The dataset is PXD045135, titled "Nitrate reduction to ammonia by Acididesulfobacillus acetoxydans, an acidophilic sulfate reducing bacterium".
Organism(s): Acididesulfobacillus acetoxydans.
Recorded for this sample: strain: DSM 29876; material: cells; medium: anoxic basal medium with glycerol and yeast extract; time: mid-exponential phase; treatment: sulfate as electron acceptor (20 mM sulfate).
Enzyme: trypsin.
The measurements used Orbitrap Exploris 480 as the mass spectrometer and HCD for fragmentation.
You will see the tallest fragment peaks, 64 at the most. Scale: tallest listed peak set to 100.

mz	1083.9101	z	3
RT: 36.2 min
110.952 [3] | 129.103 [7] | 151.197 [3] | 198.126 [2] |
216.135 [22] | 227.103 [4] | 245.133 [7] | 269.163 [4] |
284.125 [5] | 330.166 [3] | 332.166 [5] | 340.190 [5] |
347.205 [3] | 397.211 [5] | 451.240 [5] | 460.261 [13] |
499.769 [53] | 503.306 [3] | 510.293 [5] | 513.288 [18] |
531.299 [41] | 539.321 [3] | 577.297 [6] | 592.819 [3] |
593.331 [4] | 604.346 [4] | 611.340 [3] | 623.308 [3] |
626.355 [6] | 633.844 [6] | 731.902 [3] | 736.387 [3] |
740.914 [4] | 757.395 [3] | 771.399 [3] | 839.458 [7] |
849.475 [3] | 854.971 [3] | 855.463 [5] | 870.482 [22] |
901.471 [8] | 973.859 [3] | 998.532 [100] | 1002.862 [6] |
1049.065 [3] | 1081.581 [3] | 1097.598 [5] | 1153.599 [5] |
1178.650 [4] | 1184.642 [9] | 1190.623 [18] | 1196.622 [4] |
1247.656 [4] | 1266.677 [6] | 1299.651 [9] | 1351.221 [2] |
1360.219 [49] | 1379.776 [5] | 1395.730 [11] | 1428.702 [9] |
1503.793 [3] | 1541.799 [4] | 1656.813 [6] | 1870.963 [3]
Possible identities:
1. MISKAPEIPADIITLDLEDSVPPAEKETAR | high, 99%
Mods: none
Calculated monoisotopic mass: 3248.6850 Da
Mass error: +7.2 ppm
Share of listed intensity explained: 87%
Bonds covered: 20 of 29
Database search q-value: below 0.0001
Stretches of unproven order: M1-I2, P6-E7, P9-D11, P23-E25, K26-E27, T28-R30
Identified fragments: SK-H2O internal at 198.126; SK internal at 216.135; PE internal at 227.103; b2+ at 245.133; PAD internal at 284.125; TLD internal at 330.166; b3+ at 332.166; PEI internal at 340.190; y3+ at 347.205; IPAD internal at 397.211; y8++ at 451.240; b4+ at 460.261; y9++ at 499.769; a5+ at 503.306; PADII internal at 510.293; b5-H2O+ at 513.288; b5+ at 531.299; b11++ at 577.297; y11++ at 592.819; y5+ at 604.346; PADIIT internal at 611.340; PEIPAD internal at 623.308; b12++ at 633.844; b14-H2O++ at 731.902; b14++ at 740.914; b7+ at 757.395; y14++ at 771.399; b16++ at 854.971; b8+ at 870.482; y8+ at 901.471; y9+ at 998.532; y19++ at 1049.065; y10+ at 1097.598; b11+ at 1153.599; y11+ at 1184.642; y22++ at 1190.623; b12+ at 1266.677; y12+ at 1299.651; y25-H2O++ at 1351.221; y25++ at 1360.219; b13+ at 1379.776; y26++ at 1395.730; y13+ at 1428.702; y14+ at 1541.799; y15+ at 1656.813; y17+ at 1870.963